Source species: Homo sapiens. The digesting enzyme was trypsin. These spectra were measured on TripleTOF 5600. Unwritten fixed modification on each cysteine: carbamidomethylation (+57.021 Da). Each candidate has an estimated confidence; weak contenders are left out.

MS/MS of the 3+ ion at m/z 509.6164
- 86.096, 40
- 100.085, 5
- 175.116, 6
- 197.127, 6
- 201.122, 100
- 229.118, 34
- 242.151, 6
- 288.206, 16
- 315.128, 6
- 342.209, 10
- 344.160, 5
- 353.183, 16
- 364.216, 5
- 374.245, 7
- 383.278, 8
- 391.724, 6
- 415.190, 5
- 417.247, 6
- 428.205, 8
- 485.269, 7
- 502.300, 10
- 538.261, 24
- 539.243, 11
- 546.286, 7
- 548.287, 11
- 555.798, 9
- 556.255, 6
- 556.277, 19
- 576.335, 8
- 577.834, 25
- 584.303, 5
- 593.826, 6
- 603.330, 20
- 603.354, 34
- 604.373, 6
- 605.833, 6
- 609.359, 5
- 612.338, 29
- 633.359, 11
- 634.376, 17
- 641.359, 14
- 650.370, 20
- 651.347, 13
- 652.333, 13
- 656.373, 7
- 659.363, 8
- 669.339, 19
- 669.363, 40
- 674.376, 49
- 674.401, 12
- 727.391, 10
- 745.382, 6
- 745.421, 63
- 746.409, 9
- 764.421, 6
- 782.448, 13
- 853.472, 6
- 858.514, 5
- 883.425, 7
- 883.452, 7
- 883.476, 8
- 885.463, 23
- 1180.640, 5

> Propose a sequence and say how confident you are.
QLQADILAATQNLK
Match probability: 0.99

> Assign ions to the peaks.
* 374.245 = y3
* 502.300 = y4
* 603.354 = y5
* 674.376 = y6
* 745.421 = y7
* 858.514 = y8
* 242.151 = b2
* 556.277 = b5
* 669.363 = b6
* 782.448 = b7
* 853.472 = b8
* 485.269 = y4-NH3
* 656.373 = y6-H2O
* 364.216 = y7-H2O^2
* 353.183 = b3-NH3
* 538.261 = b5-H2O
* 539.243 = b5-NH3
* 651.347 = b6-H2O
* 652.333 = b6-NH3
* 764.421 = b7-H2O
* 342.209 = a3
* 229.118 = internal DI
* 344.160 = internal TQN
* 86.096 = immonium L/I